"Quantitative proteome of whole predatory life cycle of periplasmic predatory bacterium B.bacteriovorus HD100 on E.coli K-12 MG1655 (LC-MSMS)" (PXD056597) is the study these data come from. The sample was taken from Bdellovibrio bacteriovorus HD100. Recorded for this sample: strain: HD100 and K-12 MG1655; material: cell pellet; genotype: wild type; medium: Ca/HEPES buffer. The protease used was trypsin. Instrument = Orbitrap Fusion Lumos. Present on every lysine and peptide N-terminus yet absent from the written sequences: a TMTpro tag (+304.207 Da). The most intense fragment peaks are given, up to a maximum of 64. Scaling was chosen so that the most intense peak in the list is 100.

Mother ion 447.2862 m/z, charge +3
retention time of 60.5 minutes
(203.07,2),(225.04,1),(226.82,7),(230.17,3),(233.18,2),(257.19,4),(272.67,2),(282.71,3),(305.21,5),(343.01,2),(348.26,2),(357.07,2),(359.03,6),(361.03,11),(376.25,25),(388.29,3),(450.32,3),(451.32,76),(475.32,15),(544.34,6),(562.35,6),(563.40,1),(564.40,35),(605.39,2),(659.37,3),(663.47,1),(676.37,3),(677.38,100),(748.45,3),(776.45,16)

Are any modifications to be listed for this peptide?
No, there is none to report.

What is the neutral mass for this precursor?
M = (m/z − 1.00728) × 3 = 1338.837 Da.

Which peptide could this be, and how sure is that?
- AVSDVLK: 98%

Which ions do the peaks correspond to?
b4 677.38, y1 451.32, y2 564.40, b1 376.25, b5 776.45, b2 475.32, b3 562.35, b3-H2O 544.34, cleaved tag 305.21, b4-H2O 659.37, a5 748.45, y2 2+ 282.71, a1 348.26, int. SD 203.07, y3 663.47

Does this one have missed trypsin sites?
No, none.